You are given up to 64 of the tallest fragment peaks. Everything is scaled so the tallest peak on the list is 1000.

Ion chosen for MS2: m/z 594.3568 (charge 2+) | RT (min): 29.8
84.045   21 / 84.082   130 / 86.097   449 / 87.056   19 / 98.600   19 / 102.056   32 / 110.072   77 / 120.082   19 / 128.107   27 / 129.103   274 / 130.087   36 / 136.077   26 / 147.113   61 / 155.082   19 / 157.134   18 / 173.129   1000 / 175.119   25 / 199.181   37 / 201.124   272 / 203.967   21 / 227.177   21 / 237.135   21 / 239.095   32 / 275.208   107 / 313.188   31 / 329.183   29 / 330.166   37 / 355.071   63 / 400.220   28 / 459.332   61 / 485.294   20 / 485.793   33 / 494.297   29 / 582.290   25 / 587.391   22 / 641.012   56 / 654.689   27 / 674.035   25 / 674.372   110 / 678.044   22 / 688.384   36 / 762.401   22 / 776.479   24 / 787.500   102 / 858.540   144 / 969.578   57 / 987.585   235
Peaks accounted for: y1 +K (147.113), y2 +K (275.208), y4 +AI (459.332), y5 +Q (587.391), y7 +SL (787.500), y8 +A (858.540), y9 +E (987.585), y9++ (494.297), b2 +SI (201.124), b3 +E (330.166), y1-H2O (129.103), y1-NH3 (130.087), y9-H2O (969.578), y9-H2O++ (485.294), a2 (173.129), int LQA (313.188), int SLQ (329.183), int ASLQ (400.220), immonium E-H2O (84.045), immonium K-NH3 (84.082), immonium L/I (86.097), immonium E (102.056)
Rank 1: SIEASLQAIKK
Confidence: very strong
Modified residues: none | Protein match: Large ribosomal subunit protein uL3 (rpl3, P34113) | Position in protein: 146-156

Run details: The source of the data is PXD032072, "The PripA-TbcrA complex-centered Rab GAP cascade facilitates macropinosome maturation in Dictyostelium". This sample is of Dictyostelium discoideum origin. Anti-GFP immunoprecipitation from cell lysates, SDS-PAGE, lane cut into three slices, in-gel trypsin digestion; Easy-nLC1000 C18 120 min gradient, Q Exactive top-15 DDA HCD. The digesting enzyme was trypsin. The fragmentation method was HCD, and the measurements were made on Q Exactive.